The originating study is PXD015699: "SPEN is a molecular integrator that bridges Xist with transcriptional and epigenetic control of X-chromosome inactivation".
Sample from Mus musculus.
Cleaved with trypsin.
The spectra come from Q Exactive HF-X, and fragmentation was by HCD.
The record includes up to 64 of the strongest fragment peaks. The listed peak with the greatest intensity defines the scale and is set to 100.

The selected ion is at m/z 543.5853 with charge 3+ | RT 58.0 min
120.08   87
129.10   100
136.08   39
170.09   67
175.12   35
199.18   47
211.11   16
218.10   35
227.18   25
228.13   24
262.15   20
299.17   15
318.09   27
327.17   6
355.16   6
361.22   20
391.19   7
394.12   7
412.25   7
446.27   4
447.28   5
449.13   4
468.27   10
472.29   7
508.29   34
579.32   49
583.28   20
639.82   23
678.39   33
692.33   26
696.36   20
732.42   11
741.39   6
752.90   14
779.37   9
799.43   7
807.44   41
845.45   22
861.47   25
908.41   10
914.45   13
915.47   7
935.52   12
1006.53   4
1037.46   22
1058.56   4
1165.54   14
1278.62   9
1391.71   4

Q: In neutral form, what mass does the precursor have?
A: By the relation M = (m/z − 1.00728) × 3, M is 1627.734 Da.

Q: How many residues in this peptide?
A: It contains 14 residues.

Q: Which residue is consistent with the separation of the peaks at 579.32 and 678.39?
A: The separation is 99.07, consistent with valine (V) at residue mass 99.07.

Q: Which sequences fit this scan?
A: NMSDDMKEVAFSVR
ID confidence: secure, 99%

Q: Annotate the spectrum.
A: immonium F 120.08, y5 579.32, y7 807.44, a2 218.10, y1 175.12, y4 508.29, y6 678.39, SDD internal 318.09, y12^2+ 692.33, y3 361.22, y8 935.52, y8^2+ 468.27, MSDD internal 449.13
Probable second peptide in the scan: LNSGLGQLILKEEMEKESR, 4+, precursor 544.29. Ions: b2 228.13, y2 262.15, y3 391.19, y6 779.37, y7 908.41, y8 1037.46, y9 1165.54, y11 1391.71